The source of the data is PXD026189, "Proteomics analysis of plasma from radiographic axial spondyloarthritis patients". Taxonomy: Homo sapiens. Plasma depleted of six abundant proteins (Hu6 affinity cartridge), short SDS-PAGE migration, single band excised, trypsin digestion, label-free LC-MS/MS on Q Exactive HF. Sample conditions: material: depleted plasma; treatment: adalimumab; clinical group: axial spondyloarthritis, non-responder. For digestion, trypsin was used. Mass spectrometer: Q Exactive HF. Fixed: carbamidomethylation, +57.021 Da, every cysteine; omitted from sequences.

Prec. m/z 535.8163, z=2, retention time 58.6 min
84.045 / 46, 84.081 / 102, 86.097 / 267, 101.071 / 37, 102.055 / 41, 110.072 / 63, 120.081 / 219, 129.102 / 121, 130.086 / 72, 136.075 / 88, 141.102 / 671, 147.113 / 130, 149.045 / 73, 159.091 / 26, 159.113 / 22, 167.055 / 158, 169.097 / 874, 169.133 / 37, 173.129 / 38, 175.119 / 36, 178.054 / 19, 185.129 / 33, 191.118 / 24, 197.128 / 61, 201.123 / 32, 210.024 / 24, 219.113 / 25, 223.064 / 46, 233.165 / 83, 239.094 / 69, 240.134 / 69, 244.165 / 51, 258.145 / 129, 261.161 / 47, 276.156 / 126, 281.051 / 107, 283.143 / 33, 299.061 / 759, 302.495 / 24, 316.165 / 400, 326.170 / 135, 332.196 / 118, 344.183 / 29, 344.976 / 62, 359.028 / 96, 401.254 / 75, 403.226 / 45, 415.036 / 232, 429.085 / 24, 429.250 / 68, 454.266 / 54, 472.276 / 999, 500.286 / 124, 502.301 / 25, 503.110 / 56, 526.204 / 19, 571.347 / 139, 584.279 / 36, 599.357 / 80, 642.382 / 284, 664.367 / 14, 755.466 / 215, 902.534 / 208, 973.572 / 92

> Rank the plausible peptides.
PAFLAVPVEK, 0.99

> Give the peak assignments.
* 472.28 = y(4)
* 169.10 = b(2)
* 141.10 = a(2)
* 316.17 = b(3)
* 642.38 = y(6)
* 86.10 = immonium L/I
* 120.08 = immonium F
* 755.47 = y(7)
* 902.53 = y(8)
* 571.35 = y(5)
* 326.17 = int(PVE)
* 147.11 = y(1)
* 258.15 = y(2)-18
* 276.16 = y(2)
* 500.29 = b(5)
* 129.10 = y(1)-18
* 332.20 = int(AFL)
* 84.08 = immonium K-17
* 973.57 = y(9)
* 233.17 = int(FL-28)
* 599.36 = b(6)
* 401.25 = a(4)
* 130.09 = y(1)-17
* 429.25 = b(4)
* 197.13 = int(VP)
* 454.27 = y(4)-18
* 261.16 = int(FL)
* 84.05 = immonium E-18
* 102.06 = immonium E
* 169.13 = int(VP-28)
* 185.13 = int(LA)
* 219.11 = int(AF)
* 191.12 = int(AF-28)